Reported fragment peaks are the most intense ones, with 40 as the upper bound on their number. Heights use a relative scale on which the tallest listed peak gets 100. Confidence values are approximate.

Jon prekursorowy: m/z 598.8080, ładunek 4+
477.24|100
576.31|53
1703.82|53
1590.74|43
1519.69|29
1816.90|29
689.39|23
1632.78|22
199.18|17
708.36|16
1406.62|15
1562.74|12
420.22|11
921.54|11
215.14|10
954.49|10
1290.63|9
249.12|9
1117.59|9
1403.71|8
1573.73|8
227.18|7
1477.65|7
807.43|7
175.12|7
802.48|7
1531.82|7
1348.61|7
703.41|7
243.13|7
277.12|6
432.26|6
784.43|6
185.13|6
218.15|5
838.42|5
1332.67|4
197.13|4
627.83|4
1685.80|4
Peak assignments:
175.12  y1
420.22  y4
477.24  y5
576.31  y6
689.39  y7
802.48  y8
954.49  y18(2+)
185.13  b2
1348.61  b13
1477.65  b14
1590.74  b15
1703.82  b16
1816.90  b17
1685.80  b16-H2O
1562.74  a15
199.18  internal-IL-CO
215.14  internal-EI-CO
227.18  internal-IL
243.13  internal-EI
Sequence: ALNDAGISPDKIDEILLVGGSTR with a calcium ion in place of two protons (+37.947 Da) (unlocalised)
Reliability: 40%
Neutral mass: 2391.203 Da

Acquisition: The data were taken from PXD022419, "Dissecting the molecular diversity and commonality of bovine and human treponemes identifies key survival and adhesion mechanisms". Experimental condition: organism: Treponema phagedenis; material: cell pellet. The proteins underwent trypsin digestion. Spectra were acquired on Q Exactive.